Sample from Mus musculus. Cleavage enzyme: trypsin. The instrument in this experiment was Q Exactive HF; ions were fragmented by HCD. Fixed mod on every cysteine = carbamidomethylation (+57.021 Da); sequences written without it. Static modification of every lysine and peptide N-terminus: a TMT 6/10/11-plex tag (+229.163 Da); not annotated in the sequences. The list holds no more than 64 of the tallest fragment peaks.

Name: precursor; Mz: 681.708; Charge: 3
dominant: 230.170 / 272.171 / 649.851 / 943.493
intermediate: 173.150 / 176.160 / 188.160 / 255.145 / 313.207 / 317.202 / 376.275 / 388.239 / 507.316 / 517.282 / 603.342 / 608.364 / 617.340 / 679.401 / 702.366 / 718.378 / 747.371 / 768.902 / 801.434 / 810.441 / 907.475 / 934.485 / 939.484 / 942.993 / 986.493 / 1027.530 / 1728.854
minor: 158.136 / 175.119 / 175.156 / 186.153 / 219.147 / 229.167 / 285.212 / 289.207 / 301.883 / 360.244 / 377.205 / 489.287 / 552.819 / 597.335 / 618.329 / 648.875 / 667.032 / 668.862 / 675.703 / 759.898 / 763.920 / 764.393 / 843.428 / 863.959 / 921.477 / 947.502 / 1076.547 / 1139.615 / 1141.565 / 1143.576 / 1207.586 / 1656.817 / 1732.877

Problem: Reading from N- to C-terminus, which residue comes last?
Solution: Lysine, K.

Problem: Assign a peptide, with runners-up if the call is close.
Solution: SAETEKEMATMK, probability 0.99

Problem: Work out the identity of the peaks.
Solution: y1 (376.275), y2 (507.316), y3 (608.364), y4 (679.401), y5 (810.441), y6 (939.484), y7^2 (648.875), y9^2 (763.920), y11^2 (863.959), b1 (317.202), b2 (388.239), b3 (517.282), b4 (618.329), b5 (747.371), b6^2 (552.819), b7^2 (617.340), b9^2 (718.378), b10^2 (768.902), y6-H2O (921.477), b10-H2O^2 (759.898), a1 (289.207), a2 (360.244), a3 (489.287), prec-H2O^3 (675.703), cleaved tag (230.170)